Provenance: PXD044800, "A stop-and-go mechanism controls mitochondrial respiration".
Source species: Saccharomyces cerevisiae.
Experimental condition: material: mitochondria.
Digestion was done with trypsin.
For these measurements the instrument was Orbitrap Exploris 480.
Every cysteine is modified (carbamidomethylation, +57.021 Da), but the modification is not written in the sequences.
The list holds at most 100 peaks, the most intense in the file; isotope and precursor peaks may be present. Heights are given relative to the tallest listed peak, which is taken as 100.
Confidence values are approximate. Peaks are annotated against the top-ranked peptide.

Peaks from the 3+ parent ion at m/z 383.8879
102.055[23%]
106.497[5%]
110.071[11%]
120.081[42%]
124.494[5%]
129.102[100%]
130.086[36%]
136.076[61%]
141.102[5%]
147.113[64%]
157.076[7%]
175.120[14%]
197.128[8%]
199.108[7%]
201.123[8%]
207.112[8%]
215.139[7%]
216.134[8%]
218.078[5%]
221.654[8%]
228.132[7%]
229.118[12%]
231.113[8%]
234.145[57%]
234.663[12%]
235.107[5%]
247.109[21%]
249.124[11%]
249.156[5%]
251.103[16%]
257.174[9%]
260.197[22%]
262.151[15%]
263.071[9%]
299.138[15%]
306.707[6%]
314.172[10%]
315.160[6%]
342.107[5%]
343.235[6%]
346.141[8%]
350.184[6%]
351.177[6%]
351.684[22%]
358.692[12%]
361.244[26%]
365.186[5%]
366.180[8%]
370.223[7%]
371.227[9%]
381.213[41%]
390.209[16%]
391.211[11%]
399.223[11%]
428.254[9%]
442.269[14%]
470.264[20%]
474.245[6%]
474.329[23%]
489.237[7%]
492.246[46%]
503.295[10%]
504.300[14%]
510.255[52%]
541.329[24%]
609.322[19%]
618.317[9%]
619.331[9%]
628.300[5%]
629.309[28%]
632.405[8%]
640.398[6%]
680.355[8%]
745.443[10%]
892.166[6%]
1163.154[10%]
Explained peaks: y1 = 147.113, y2 = 234.145, y3 = 381.213, y4 = 510.255, y5 = 609.322, y6 = 680.355, b5 = 541.329, b6 = 640.398, y1-H2O = 129.102, y1-NH3 = 130.086, y2-H2O = 216.134, y4-H2O = 492.246, ELA internal = 314.172, KEL internal = 371.227, imm E = 102.055, imm F = 120.081
Interpretation: VKELAVEFSK
Match probability: 98%
Modifications: none | Precursor error: -2.0 ppm | Matched intensity: 45% | Bonds covered: 6 of 9 | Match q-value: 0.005 | Source protein: Mitochondrial ATPase complex subunit ATP10 (ATP10, P18496) | Protein positions: 75-84 | Neutral mass: 1148.642 Da